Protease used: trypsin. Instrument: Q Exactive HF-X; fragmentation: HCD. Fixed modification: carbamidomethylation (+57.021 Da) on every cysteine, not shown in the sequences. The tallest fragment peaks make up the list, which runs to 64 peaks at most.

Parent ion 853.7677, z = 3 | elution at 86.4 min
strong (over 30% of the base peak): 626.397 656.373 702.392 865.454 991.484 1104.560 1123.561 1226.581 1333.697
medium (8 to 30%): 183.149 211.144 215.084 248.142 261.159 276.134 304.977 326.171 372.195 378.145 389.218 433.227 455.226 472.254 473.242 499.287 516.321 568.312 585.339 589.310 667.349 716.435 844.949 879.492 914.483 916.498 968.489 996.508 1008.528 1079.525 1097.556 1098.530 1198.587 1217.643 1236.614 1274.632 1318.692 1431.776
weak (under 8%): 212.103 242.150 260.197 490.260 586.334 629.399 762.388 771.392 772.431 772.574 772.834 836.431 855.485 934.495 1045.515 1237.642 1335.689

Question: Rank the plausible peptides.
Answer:
1. RGFEVLYMTEPIDEYSIQQLK [0.99]

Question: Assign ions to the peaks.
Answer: 260.197 -> y2, 326.171 -> internal PID, 433.227 -> b7^2, 499.287 -> y4-17, 516.321 -> y4, 589.310 -> b5, 629.399 -> y5, 667.349 -> y11^2, 702.392 -> b6, 716.435 -> y6, 865.454 -> b7, 879.492 -> y7, 996.508 -> b8, 1008.528 -> y8, 1079.525 -> b9-18, 1097.556 -> b9, 1123.561 -> y9, 1198.587 -> b20-17^2, 1226.581 -> b10, 1333.697 -> y11